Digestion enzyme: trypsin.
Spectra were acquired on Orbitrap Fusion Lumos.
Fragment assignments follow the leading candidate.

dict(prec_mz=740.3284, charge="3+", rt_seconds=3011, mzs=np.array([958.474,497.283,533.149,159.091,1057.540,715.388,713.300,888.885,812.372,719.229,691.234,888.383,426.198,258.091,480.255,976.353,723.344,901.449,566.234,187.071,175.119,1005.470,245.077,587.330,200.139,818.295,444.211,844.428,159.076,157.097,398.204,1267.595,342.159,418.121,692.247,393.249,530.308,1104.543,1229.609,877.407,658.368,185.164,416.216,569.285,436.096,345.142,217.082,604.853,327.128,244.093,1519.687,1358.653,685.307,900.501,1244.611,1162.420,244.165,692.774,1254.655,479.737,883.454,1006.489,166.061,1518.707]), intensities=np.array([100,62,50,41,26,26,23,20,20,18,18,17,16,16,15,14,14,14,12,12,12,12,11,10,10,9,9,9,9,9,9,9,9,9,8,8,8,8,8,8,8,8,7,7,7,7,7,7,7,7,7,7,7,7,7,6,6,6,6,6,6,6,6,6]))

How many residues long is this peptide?
It contains 21 residues.

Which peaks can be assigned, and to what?
- 157.097: b2
- 159.091: immonium W
- 244.093: internal GGE
- 345.142: internal GTGE
- 393.249: y3
- 416.216: a5
- 418.121: internal PC(+57.02)C(+57.02)
- 426.198: b5-H2O
- 436.096: internal C(+57.02)C(+57.02)D
- 444.211: b5
- 479.737: y10++
- 530.308: y4
- 533.149: internal PC(+57.02)C(+57.02)D
- 587.330: y5
- 658.368: y6
- 715.388: y7
- 719.229: internal PC(+57.02)C(+57.02)DW
- 818.295: internal PC(+57.02)C(+57.02)DWV
- 844.428: y8
- 883.454: y9-H2O
- 888.383: y16++
- 888.885: y16++ isotope
- 901.449: y9
- 958.474: y10
- 976.353: b9
- 1057.540: y11
- 1162.420: b10
- 1358.653: y13

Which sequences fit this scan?
VGTGEPC(+57.02)C(+57.02)DWVGGEGAGHFVK - confident, 99%

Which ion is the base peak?
mz=958.474; ion=y10; description=the last 10 residues (GGEGAGHFVK), charge 1+

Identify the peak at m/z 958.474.
The m/z 958.474 peak is y10, meaning the last 10 residues (GGEGAGHFVK), charge 1+.